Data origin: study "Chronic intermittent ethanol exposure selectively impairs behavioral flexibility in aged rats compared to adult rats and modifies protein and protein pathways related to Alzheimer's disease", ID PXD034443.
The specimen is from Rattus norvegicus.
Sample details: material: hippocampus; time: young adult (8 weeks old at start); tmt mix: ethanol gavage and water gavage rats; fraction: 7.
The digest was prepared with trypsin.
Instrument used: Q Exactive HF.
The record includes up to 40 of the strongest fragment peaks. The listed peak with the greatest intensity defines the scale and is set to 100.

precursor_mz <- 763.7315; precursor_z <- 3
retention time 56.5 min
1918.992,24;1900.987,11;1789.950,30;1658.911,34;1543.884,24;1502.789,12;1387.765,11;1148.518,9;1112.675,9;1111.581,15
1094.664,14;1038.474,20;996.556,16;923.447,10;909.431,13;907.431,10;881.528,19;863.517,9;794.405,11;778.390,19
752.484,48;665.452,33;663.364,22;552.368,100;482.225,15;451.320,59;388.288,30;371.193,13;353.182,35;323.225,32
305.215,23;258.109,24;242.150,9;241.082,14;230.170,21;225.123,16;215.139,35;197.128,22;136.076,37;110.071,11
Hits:
  ELQEMDK(tmtpro)DDESLTK(tmtpro): 0.99
Elemental formula: C84[13C]14H163N19[15N]4O36S
Monoisotopic mass: 2288.1703 Da
Backbone bonds with an ion: 11 of 13
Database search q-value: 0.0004
Taxon: Rattus norvegicus
Observed mass: 2288.173 Da
Assigned peaks: 215.139 -> a2, 225.123 -> b2-H2O, 242.150 -> int(LQ), 258.109 -> int(QE), 305.215 -> tag ion, 353.182 -> b3-H2O, 371.193 -> b3, 451.320 -> y1, 482.225 -> b4-H2O, 552.368 -> y2, 663.364 -> int(DK(tmtpro)D), 665.452 -> y3, 752.484 -> y4, 778.390 -> int(DK(tmtpro)DD), 794.405 -> int(MDK(tmtpro)D), 863.517 -> y5-H2O, 881.528 -> y5, 996.556 -> y6, 1111.581 -> y7, 1543.884 -> y8, 1658.911 -> y9, 1789.950 -> y10, 1900.987 -> y11-H2O, 1918.992 -> y11